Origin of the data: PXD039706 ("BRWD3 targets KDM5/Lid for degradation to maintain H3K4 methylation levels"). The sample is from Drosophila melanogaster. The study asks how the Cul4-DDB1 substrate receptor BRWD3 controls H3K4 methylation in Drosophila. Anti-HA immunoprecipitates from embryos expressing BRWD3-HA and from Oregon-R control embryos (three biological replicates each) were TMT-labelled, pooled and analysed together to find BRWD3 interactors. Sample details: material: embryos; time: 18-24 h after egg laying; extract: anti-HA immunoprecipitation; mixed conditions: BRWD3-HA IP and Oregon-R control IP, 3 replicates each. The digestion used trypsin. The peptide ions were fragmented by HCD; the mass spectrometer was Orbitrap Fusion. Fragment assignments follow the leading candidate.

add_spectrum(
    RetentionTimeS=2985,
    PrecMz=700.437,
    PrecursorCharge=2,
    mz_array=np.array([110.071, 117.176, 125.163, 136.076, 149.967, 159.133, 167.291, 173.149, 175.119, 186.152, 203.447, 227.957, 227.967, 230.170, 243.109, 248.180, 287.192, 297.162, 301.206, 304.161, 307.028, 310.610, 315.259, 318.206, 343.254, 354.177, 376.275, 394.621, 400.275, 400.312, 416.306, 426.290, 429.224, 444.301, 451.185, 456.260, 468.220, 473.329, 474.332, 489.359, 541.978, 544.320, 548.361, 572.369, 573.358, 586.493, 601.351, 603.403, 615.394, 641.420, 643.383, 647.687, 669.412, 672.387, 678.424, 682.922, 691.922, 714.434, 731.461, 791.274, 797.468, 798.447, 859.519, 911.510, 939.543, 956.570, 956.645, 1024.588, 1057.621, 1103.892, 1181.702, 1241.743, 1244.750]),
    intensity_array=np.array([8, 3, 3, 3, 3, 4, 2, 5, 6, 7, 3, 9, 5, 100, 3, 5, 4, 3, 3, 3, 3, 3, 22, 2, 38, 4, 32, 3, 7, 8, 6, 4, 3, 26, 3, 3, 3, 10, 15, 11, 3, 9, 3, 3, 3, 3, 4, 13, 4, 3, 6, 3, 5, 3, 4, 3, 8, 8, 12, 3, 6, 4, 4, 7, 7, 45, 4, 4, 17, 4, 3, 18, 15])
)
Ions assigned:
230.170: intact tag
243.109: int. QN
315.259: a1
343.254: b1
354.177: int. PQQ
376.275: y1
416.306: a2
426.290: b2-H2O
444.301: b2
468.220: int. PQQN
489.359: y2
603.403: y3
641.420: a4
669.412: b4
691.922: prec-NH3^2
714.434: y4-NH3
731.461: y4
797.468: b5
859.519: y5
911.510: b6
939.543: y6-NH3
956.570: y6
1024.588: b7
1057.621: y7
Top candidate: (+229.16)-ITPQQNLK(+229.16)
Probability: 0.99
Runners-up: none found
Modified residues: a TMT 6/10/11-plex tag on the N-terminus and a TMT 6/10/11-plex tag on K8 | Calculated monoisotopic mass: 1398.8600 Da | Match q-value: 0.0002 | Neutral mass: 1398.859 Da | Stretches of unproven order: none